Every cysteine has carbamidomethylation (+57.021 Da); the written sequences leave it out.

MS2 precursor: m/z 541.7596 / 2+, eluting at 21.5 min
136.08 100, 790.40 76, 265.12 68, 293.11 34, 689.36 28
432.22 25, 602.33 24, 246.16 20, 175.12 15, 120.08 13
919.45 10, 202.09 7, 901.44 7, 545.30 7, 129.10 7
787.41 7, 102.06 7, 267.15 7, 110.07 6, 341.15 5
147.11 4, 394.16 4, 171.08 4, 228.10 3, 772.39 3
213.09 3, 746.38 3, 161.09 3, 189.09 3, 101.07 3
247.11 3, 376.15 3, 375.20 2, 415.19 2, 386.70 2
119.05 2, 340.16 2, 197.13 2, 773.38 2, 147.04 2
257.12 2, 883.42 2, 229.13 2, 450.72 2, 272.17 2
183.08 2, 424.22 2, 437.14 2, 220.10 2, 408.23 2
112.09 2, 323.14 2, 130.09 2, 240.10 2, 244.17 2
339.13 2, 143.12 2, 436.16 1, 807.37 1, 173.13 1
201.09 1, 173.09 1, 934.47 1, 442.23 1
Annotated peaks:
175.12  y1
246.16  y2
375.20  y3
432.22  y4
545.30  y5
602.33  y6
689.36  y7
790.40  y8
919.45  y9
293.11  b2
394.16  b3
229.13  y2-NH3
415.19  y4-NH3
772.39  y8-H2O
773.38  y8-NH3
386.70  y8-H2O(2+)
901.44  y9-H2O
376.15  b3-H2O
265.12  a2
161.09  internal TS-CO
171.08  internal TS-H2O
173.09  internal EA-CO
183.08  internal EA-H2O
189.09  internal TS
201.09  internal EA
102.06  imm(E)
112.09  imm(R-NH3)
136.08  imm(Y)
Rank 1: YETSGIGEAR
Confidence: 99%
Calculated monoisotopic mass: 1081.5040 Da; Bond coverage: 9 of 9; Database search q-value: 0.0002; Source protein: Syntaxin-binding protein 1 (Stxbp1, O08599); Location: 266-275; Organism: Mus musculus

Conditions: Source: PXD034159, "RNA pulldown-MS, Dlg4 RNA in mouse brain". Taxon: Mus musculus. Adult mouse brain lysate incubated with 5'-biotin RNA probes (A or m6A) on streptavidin-agarose, washed, eluted with free biotin; LC-MS/MS on Q Exactive HF, some runs by MudPIT. Digestion enzyme: trypsin. The data come from Q Exactive HF.